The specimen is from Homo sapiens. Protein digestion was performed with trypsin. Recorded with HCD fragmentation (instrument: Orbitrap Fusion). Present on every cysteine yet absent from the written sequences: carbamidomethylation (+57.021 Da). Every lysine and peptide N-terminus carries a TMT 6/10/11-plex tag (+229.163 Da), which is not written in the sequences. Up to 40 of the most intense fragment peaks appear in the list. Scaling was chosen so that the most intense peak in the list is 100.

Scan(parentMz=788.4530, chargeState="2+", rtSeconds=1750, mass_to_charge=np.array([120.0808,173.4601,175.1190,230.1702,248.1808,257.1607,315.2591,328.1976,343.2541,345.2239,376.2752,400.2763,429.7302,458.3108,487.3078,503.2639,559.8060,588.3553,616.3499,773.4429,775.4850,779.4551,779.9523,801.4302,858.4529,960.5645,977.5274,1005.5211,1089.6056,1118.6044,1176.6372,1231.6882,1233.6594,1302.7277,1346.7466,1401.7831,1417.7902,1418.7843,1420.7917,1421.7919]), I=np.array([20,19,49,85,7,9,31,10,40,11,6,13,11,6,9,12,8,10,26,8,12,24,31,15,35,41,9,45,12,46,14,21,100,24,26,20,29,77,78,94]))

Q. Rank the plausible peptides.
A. IGSEGQGFLIAVR (99%)

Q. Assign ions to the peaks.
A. y1 (175.1190), y3 (345.2239), y4 (458.3108), y7 (775.4850), y9 (960.5645), y10 (1089.6056), y11 (1176.6372), y12 (1233.6594), b1 (343.2541), b2 (400.2763), b3 (487.3078), b4 (616.3499), b6 (801.4302), b7 (858.4529), b8 (1005.5211), b9 (1118.6044), b10 (1231.6882), b11 (1302.7277), b12 (1401.7831), y2-NH3 (257.1607), y3-NH3 (328.1976), a1 (315.2591), a4 (588.3553), a8 (977.5274), p-H2O 2+ (779.4551), imm. F (120.0808), intact tag (230.1702), p-H2O 2+ isotope (779.9523)

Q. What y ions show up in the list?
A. y1, y3, y4, y7, y9, y10, y11 and y12.

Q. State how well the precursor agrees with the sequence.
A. Taking 788.4564 as the calculated m/z, the error equals -4.4 ppm.

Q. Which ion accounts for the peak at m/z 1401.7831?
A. The peak at m/z 1401.7831 comes from b12, that is, the first 12 residues (IGSEGQGFLIAV), charge 1+.